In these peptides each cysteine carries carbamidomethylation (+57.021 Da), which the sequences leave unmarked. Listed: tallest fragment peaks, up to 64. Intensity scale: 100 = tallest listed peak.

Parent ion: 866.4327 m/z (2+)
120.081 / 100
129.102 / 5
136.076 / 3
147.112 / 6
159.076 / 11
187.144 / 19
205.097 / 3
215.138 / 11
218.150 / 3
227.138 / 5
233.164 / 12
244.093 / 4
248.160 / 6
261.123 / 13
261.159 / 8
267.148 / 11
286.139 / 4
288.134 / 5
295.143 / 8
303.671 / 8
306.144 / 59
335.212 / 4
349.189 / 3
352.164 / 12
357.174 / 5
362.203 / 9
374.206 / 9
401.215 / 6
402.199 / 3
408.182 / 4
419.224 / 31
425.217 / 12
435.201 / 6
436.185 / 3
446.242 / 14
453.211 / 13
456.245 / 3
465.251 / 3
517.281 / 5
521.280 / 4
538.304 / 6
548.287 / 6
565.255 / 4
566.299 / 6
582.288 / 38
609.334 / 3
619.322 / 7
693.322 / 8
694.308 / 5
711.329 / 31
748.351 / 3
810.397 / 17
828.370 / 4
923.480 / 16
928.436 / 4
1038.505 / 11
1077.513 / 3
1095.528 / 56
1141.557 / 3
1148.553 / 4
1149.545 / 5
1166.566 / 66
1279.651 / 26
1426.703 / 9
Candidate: TGFFLAGDLVEYGNTK
How sure: very strong
Formula: C80H118N18O25
Calculated monoisotopic mass: 1730.8516 Da
Precursor error: -0.4 ppm
Matched intensity: 83%
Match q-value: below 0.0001
From protein: Phosphate import ATP-binding protein PstB 1 (pstB1, Q8DU24)
Residues: 217-232
Organism: Streptococcus mutans
Observed mass: 1730.851 Da
Order taken from the database: T1-G2
Labelled peaks: {"F immonium": 120.08, "y1-H2O+": 129.10, "Y immonium": 136.08, "y1+": 147.11, "b2+": 159.08, "GF internal": 205.10, "FL-CO internal": 233.16, "AGD internal": 244.09, "y2+": 248.16, "FL internal": 261.16, "FF-CO internal": 267.15, "GDL internal": 286.14, "b3-H2O+": 288.13, "FF internal": 295.14, "b3+": 306.14, "GFF internal": 352.16, "LAGD internal": 357.17, "y3+": 362.20, "y4-H2O+": 401.22, "y4-NH3+": 402.20, "y4+": 419.22, "a4+": 425.22, "b4-H2O+": 435.20, "YGNT internal": 436.19, "b4+": 453.21, "GFFL internal": 465.25, "a5+": 538.30, "b5-H2O+": 548.29, "y5-NH3+": 565.26, "b5+": 566.30, "y5+": 582.29, "b6-H2O+": 619.32, "y6-H2O+": 693.32, "y6-NH3+": 694.31, "y6+": 711.33, "y7+": 810.40, "y8+": 923.48, "y9+": 1038.51, "y10-H2O+": 1077.51, "y10+": 1095.53, "y11-H2O+": 1148.55, "y11-NH3+": 1149.55, "y11+": 1166.57, "y12+": 1279.65}

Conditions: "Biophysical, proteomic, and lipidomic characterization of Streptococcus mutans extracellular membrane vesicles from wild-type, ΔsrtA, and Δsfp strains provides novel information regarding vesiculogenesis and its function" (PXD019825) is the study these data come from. Sample: Streptococcus mutans serotype C. Recorded for this sample: material: cytoplasmic membrane; medium: Terleckyj defined medium; genotype: wild type. Cleaved with trypsin. Acquisition was done on Q Exactive HF.